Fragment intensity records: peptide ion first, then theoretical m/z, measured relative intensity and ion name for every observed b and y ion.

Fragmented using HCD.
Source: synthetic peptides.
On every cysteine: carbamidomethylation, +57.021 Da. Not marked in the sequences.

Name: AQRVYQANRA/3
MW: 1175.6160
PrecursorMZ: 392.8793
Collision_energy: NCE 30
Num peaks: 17
178.6057 70 b3^2
200.1030 50 b2
246.1561 30 y2
309.6715 40 b5^2
356.2041 300 b3
360.1990 370 y3
411.2169 20 y7^2
431.2361 999 y4
455.2725 350 b4
489.2674 569 y8^2
544.2914 50 b9^2
553.2967 509 y9^2
559.2947 699 y5
618.3358 310 b5
722.3580 130 y6
746.3944 60 b6
821.4265 40 y7

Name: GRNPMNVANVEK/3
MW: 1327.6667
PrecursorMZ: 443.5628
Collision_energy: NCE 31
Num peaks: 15
147.1128 190 y1
213.1164 50 b4^2
276.1554 110 y2
328.1728 999 b3
335.6581 30 b6^2
375.2238 90 y3
385.1923 40 b7^2
425.2256 80 b4
489.2667 200 y4
556.2661 180 b5
560.3038 470 y5
659.3723 170 y6
670.3090 280 b6
769.3774 20 b7
773.4152 330 y7

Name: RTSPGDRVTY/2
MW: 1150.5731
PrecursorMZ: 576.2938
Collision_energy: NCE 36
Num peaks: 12
182.0812 340 y1
283.1288 300 y2
345.1881 150 b3
385.6988 709 b7^2
435.2330 130 b8^2
485.7569 360 b9^2
499.2623 140 b5
538.2984 639 y4
614.2892 999 b6
807.3995 490 y7
894.4316 480 y8
995.4792 669 y9

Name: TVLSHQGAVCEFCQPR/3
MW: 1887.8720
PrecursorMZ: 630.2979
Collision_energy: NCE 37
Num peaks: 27
175.1190 200 y1
201.1234 569 b2
272.1717 589 y2
280.6341 40 y4^2
314.2074 110 b3
354.1683 40 y5^2
400.2303 270 y3
401.2395 60 b4
498.7049 20 y7^2
538.2984 80 b5
560.2609 769 y4
666.3569 150 b6
707.3293 999 y5
723.3784 210 b7
744.8271 80 y12^2
745.3318 60 b13^2
788.3432 20 y13^2
794.4155 480 b8
836.3719 629 y6
893.4839 200 b9
996.4026 739 y7
1053.5146 20 b10
1095.4711 160 y8
1166.5082 70 y9
1182.5571 30 b11
1223.5295 340 y10
1351.5881 170 y11

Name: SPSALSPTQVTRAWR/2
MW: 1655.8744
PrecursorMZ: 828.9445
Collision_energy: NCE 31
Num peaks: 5
175.1190 999 y1
343.1612 500 b4
456.2453 500 b5
736.9020 500 y13^2
1114.6116 500 y9

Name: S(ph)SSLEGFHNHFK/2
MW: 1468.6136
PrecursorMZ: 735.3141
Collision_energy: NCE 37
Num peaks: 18
147.1128 470 y1
255.0377 330 b2
294.1812 799 y2
342.0697 210 b3
415.2088 30 y6^2
431.2401 609 y3
443.7196 130 y7^2
508.2408 240 y8^2
545.2831 579 y4
564.7829 120 y9^2
608.2989 80 y10^2
651.8149 30 y11^2
682.3420 519 y5
829.4104 220 y6
886.4318 999 y7
1015.4744 649 y8
1128.5585 270 y9
1215.5906 60 y10

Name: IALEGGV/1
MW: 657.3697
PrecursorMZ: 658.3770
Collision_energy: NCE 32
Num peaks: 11
118.0863 120 y1
175.1077 230 y2
185.1284 999 b2
232.1292 200 y3
298.2125 529 b3
361.1718 260 y4
427.2551 210 b4
474.2558 240 y5
484.2766 40 b5
541.2980 40 b6
545.2930 70 y6

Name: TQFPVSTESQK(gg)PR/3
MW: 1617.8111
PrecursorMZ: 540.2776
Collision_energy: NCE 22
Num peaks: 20
230.1135 390 b2
272.1717 90 y2
365.2037 40 y5^2
377.1819 120 b3
429.7250 10 y6^2
480.2489 20 y7^2
514.3096 40 y3
523.7649 30 y8^2
573.3031 30 b5
621.8255 490 y10^2
642.3682 40 y4
660.3351 20 b6
674.3306 10 b11^2
695.3597 999 y11^2
729.4002 70 y5
761.3828 10 b7
858.4428 20 y6
890.4254 10 b8
959.4905 10 y7
1046.5225 30 y8

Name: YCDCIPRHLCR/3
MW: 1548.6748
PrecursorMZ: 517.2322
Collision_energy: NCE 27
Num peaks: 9
175.1190 20 y1
324.1013 90 b2
419.7269 110 y6^2
439.1282 20 b3
476.2689 30 y7^2
556.2842 210 y8^2
585.2926 10 y4
613.7977 999 y9^2
693.8130 869 y10^2

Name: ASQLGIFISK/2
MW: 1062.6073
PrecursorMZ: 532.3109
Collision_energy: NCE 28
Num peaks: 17
147.1128 30 y1
159.0764 110 b2
234.1448 190 y2
287.1350 230 b3
347.2289 80 y3
400.2191 80 b4
453.2764 70 y8^2
457.2405 30 b5
494.2973 240 y4
496.7924 40 y9^2
570.3246 20 b6
607.3813 80 y5
664.4028 999 y6
717.3930 20 b7
777.4869 629 y7
905.5455 140 y8
992.5775 30 y9

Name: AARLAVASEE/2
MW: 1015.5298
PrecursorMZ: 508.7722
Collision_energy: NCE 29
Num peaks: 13
148.0604 999 y1
277.1030 220 y2
299.1826 50 b3
327.2083 30 b7^2
364.1351 180 y3
370.7243 20 b8^2
435.1722 100 y4
483.3038 150 b5
534.2406 30 y5
582.3722 420 b6
653.4093 509 b7
740.4413 310 b8
869.4839 140 b9

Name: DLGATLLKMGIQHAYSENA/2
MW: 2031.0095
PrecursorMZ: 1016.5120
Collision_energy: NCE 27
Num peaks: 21
229.1183 180 b2
286.1397 260 b3
357.1768 200 b4
458.2245 320 b5
571.3086 539 b6
583.2358 200 y5
654.2729 200 y6
684.3926 450 b7
689.8792 290 b13^2
725.3978 420 b14^2
791.3318 450 y7
806.9294 759 b15^2
812.4876 200 b8
838.4272 350 y15^2
850.4454 290 b16^2
873.9458 200 y16^2
914.9667 500 b17^2
943.5281 320 b9
958.9986 999 y18^2
971.9882 999 b18^2
1348.6315 310 y12

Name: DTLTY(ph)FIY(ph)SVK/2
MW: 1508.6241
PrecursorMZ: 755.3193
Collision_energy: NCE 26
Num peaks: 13
147.1128 200 y1
217.0819 210 b2
330.1660 80 b3
333.2133 150 y3
431.2137 160 b4
576.2429 260 y4
590.7400 370 y8^2
647.2820 909 y9^2
689.3270 330 y5
836.3954 549 y6
1079.4250 619 y7
1180.4728 999 y8
1293.5568 90 y9